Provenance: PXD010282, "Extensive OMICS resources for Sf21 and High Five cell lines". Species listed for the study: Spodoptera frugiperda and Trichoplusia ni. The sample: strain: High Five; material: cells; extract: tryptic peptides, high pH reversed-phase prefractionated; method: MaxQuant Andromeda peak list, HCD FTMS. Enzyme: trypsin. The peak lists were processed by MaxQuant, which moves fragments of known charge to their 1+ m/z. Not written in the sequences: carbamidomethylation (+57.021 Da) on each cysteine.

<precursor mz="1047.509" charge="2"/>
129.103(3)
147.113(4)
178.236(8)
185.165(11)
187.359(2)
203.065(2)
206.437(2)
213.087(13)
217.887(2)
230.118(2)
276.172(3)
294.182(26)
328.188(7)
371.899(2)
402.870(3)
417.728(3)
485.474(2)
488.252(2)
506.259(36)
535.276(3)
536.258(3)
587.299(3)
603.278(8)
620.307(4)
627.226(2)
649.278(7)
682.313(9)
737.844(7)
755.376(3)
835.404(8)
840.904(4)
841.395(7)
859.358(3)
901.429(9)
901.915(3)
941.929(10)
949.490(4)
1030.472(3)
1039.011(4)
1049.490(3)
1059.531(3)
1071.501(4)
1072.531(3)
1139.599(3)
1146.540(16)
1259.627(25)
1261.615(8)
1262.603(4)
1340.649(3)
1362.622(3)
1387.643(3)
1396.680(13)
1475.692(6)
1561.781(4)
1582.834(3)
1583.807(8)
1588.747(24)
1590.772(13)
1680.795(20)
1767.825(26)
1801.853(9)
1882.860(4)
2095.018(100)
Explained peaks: 147.113 (y1 +K); 294.182 (y2 +F); 506.259 (y4 +PD); 620.307 (y5 +N); 1146.540 (y9); 1259.627 (y10 +L); 1396.680 (y11 +H); 328.188 (b3 +VLD); 835.404 (b8); 1588.747 (b14); 129.103 (y1-H2O); 276.172 (y2-H2O); 488.252 (y4-H2O); 603.278 (y5-NH3); 185.165 (a2); 1039.011 (parent-NH3++)
Candidate: VLDSPDAHLVYELNPDFK with a sodium ion in place of a proton (+21.982 Da) (unlocalised)
Estimated confidence: possible